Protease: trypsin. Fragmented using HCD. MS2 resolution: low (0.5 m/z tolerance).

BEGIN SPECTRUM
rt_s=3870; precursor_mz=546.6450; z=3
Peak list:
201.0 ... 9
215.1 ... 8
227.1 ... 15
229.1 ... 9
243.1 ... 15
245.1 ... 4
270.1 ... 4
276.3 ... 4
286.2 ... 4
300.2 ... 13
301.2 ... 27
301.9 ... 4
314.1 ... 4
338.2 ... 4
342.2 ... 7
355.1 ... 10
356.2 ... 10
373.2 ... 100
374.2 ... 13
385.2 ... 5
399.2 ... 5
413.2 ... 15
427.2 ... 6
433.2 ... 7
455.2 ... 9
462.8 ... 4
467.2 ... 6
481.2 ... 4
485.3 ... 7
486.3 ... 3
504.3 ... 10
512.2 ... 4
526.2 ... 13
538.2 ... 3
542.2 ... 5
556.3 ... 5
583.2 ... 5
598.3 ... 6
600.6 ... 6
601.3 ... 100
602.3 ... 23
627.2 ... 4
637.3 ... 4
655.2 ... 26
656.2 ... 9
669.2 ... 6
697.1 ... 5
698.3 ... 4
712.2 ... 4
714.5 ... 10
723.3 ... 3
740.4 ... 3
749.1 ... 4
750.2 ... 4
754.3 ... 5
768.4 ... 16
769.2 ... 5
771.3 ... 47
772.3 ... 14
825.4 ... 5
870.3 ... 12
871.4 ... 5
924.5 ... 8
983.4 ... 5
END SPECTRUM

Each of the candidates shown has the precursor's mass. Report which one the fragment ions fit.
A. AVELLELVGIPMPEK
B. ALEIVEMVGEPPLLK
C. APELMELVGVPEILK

Choice A, AVELLELVGIPMPEK.

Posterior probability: 99%
Labelled peaks: {"300.2": "b3", "301.2": "y5++", "355.1": "y3-H2O", "356.2": "y3-NH3", "373.2": "y3", "374.2": "y3 isotope", "413.2": "b4", "462.8": "b9++", "504.3": "y4", "526.2": "b5", "583.2": "y5-H2O", "601.3": "y5", "602.3": "y5 isotope", "637.3": "b6-H2O", "655.2": "b6", "656.2": "b6 isotope", "768.4": "b7", "769.2": "b7 isotope", "771.3": "y7", "772.3": "y7 isotope", "870.3": "y8", "871.4": "y8 isotope", "924.5": "b9"}